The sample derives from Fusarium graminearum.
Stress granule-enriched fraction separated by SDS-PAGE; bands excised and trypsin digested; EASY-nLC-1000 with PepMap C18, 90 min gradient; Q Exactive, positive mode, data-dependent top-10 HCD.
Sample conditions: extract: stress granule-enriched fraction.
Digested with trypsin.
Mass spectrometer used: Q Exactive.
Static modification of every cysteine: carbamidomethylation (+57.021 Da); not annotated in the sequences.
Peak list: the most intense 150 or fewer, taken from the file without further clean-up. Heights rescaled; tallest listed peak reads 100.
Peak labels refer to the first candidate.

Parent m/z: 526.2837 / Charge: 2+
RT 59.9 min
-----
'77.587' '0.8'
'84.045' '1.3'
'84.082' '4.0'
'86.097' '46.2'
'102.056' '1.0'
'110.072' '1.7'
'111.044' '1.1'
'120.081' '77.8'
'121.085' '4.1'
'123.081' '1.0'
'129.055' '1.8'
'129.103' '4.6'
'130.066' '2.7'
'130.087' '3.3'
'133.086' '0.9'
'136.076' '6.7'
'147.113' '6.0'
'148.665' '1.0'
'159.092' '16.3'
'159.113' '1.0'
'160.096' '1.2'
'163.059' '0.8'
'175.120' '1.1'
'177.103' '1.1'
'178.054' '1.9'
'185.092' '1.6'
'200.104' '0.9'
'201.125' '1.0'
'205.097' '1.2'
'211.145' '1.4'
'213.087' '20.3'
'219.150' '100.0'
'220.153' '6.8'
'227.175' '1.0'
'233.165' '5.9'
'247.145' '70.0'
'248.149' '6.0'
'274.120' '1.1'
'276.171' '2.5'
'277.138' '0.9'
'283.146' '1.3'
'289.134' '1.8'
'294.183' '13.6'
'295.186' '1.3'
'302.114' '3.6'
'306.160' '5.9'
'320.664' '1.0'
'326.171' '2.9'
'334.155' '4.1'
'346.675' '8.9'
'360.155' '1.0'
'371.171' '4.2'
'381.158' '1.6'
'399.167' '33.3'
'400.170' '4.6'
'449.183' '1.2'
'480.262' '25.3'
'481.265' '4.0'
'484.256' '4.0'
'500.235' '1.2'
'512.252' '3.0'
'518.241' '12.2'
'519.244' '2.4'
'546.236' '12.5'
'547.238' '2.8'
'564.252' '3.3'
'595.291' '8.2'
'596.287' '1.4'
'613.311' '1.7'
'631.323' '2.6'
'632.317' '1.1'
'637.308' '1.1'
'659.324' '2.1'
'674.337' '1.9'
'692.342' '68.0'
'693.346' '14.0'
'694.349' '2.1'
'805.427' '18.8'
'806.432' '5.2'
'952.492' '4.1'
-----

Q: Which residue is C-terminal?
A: Lysine, symbol K.

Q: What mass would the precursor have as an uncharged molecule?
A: Mass (neutral) 1050.553 Da, computed as (m/z − 1.00728) × 2.

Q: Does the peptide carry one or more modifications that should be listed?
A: No, none.

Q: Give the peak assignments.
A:
147.113: y1 +K
294.183: y2 +F
480.262: y3 +W
595.291: y4 +D
692.342: y5 +P
346.675: y5^2
805.427: y6 +I
952.492: y7 +F
247.145: b2 +VF
129.103: y1-H2O
130.087: y1-NH3
276.171: y2-H2O
674.337: y5-H2O
219.150: a2
185.092: internal PD-CO
211.145: internal IP
213.087: internal PD
274.120: internal DW-CO
302.114: internal DW
306.160: internal WF-CO
326.171: internal IPD
334.155: internal WF
399.167: internal PDW
449.183: internal DWF
512.252: internal IPDW
546.236: internal PDWF
84.082: imm. K-NH3
86.097: imm. L/I
120.081: imm. F
159.092: imm. W
121.085: imm. F+i
160.096: imm. W+i
220.153: a2+i
248.149: b2+i
295.186: y2+i
400.170: internal PDW+i
481.265: y3+i
547.238: internal PDWF+i
693.346: y5+i
694.349: y5+2i
806.432: y6+i

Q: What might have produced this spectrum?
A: VFIPDWFK
Assignment confidence: very high
Could also be: n/a